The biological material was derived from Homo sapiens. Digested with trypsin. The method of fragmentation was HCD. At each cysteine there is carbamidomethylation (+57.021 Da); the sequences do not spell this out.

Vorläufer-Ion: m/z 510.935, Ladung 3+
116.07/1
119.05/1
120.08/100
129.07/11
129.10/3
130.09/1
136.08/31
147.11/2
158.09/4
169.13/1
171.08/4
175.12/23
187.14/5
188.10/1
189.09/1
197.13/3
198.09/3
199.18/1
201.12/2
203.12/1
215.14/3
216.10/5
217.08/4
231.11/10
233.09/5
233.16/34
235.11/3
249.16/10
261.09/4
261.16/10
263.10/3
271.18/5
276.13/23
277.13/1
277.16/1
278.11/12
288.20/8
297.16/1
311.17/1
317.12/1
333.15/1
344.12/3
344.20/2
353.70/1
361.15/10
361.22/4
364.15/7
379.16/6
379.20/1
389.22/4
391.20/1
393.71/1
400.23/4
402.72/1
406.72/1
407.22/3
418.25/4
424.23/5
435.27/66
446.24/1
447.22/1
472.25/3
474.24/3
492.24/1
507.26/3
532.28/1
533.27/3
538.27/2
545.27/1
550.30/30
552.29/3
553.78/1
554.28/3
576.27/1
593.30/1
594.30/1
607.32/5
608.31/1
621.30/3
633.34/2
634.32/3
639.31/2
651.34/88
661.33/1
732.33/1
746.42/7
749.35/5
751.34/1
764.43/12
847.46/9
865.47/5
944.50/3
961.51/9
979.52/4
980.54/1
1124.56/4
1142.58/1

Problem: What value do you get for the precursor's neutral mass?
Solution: That works out to 1529.783 Da: (m/z − 1.00728) × 3.

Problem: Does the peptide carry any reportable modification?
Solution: Negative.

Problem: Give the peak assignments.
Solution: 120.08 F immonium; 129.07 b2; 136.08 Y immonium; 158.09 y1-NH3; 175.12 y1; 187.14 internal TL-CO; 188.10 internal NT-CO; 189.09 internal TD-CO; 197.13 internal TL-H2O; 198.09 internal NT-H2O; 215.14 internal TL; 216.10 internal NT; 217.08 internal TD; 233.16 internal FI-CO; 235.11 internal DF-CO; 261.16 internal FI; 263.10 internal DF; 271.18 y2-NH3; 276.13 b3; 278.11 internal YN; 288.20 y2; 361.15 internal YNT-H2O; 361.22 a4; 364.15 internal TDF; 379.16 internal YNT; 389.22 b4; 391.20 internal IYN; 418.25 y3-NH3; 435.27 y3; 533.27 y4-NH3; 538.27 internal FIYN; 550.30 y4; 634.32 y5-NH3; 651.34 y5; 746.42 y6-H2O; 749.35 b7-H2O; 764.43 y6; 847.46 y7-H2O; 865.47 y7; 961.51 y8-H2O; 979.52 y8; 1124.56 y9-H2O; 1142.58 y9

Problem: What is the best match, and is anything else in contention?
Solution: GAFIYNTLTDFIR
Confidence in the match: very strong

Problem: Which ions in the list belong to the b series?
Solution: b2, b3 and b4.